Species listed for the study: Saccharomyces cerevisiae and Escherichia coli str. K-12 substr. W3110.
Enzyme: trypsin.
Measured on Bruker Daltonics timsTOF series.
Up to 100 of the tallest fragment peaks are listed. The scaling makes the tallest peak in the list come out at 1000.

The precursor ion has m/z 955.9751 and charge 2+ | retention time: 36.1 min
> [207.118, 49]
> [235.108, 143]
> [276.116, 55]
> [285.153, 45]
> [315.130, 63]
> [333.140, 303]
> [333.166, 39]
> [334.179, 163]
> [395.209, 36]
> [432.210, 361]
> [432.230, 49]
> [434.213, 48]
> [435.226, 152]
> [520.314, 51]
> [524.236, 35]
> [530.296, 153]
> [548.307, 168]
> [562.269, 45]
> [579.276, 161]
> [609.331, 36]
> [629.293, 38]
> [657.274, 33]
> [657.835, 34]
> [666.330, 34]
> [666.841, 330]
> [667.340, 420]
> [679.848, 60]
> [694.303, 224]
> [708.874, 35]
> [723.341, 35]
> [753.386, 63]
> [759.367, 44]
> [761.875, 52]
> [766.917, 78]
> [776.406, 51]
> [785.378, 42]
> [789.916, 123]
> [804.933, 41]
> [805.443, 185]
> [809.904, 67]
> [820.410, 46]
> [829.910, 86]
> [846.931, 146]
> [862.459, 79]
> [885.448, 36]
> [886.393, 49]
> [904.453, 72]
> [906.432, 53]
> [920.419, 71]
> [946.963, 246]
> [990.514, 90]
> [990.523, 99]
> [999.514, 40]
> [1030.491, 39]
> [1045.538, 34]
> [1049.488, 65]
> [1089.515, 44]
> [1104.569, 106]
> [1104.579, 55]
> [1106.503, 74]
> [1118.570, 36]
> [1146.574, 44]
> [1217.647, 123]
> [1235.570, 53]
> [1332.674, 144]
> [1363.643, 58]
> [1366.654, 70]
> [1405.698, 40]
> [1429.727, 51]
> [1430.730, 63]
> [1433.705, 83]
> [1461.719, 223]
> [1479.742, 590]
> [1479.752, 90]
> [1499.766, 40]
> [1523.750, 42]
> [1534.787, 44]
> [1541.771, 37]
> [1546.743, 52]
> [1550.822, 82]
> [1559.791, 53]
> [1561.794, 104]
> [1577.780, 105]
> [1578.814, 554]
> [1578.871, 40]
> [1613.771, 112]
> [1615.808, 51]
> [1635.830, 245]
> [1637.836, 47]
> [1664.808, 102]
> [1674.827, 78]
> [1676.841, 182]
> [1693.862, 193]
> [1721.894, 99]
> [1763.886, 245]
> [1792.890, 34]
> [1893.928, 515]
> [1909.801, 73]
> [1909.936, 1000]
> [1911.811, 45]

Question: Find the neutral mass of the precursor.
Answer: The value is 1909.936 Da, the product of (m/z − 1.00728) and 2.

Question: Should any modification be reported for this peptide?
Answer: No reportable modification.

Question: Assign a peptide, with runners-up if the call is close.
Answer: {"AYVTLKEGQNLDFVGGAE": 0.99}

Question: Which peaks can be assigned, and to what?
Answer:
- y3 +GAE, 276.116
- y4 +G, 333.140
- y5 +V, 432.210
- y6 +F, 579.276
- y7 +D, 694.303
- y10 +QNL, 1049.488
- y11 +G, 1106.503
- y12 +E, 1235.570
- y13 +K, 1363.643
- y15 +TL, 1577.780
- y16 +V, 1676.841
- b2 +AY, 235.108
- b3 +V, 334.179
- b4 +T, 435.226
- b5 +L, 548.307
- b7 +KE, 805.443
- b8 +G, 862.459
- b9 +Q, 990.523
- b10 +N, 1104.569
- b11 +L, 1217.647
- b11++, 609.331
- b12 +D, 1332.674
- b12++, 666.841
- b13 +F, 1479.752
- b14 +V, 1578.814
- b14++, 789.916
- b15 +G, 1635.830
- b16++ +G, 846.931
- b17 +A, 1763.886
- y4-H2O, 315.130
- y15-H2O, 1559.791
- y16-H2O++, 829.910
- b5-H2O, 530.296
- b12-H2O++, 657.835
- b13-H2O, 1461.719
- b14-NH3, 1561.794
- b15-NH3++, 809.904
- b16-H2O, 1674.827
- a5, 520.314
- a14, 1550.822
- p-H2O++, 946.963
- VGGA internal, 285.153
- b12++ iso1, 667.340

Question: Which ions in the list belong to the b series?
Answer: b2, b3, b4, b5, b7, b8, b9, b10, b11, b12, b13, b14, b15, b16 and b17.

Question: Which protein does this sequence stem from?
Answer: Large ribosomal subunit protein uL23 (rplW, P0ADZ2, Escherichia coli), residues 83 to 100.

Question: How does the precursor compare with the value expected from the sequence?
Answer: Calculated m/z: 955.9784; error: -3.4 ppm.